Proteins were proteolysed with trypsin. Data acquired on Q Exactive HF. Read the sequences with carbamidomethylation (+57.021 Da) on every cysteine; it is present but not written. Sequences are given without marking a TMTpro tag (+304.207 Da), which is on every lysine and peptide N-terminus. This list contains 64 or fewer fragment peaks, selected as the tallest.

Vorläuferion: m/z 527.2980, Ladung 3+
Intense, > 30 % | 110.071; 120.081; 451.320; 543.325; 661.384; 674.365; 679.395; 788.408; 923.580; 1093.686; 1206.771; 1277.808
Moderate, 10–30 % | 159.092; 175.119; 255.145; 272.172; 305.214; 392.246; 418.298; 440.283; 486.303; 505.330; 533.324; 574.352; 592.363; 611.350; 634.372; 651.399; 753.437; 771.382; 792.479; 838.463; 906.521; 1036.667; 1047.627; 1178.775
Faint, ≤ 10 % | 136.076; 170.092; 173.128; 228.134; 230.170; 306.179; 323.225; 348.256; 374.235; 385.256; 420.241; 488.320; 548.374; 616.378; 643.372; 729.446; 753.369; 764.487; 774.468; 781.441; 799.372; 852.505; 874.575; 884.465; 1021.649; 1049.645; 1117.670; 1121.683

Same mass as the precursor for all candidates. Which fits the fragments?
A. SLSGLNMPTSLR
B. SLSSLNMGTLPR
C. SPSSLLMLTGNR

Option: B; peptide: SLSSLNMGTLPR.

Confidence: 99%
Ion assignments:
y5	543.33
b4	679.40
b4-H2O	661.38
y7	788.41
y6	674.37
y2-NH3	255.15
b1	392.25
b3	592.36
b2	505.33
b3-H2O	574.35
y7-NH3	771.38
y2	272.17
b5	792.48
b6	906.52
cleaved tag	305.21
y4	486.30
y1	175.12
a4	651.40
y3	385.26
b5-H2O	774.47
y8-NH3	884.47
a5	764.49
int. LN	228.13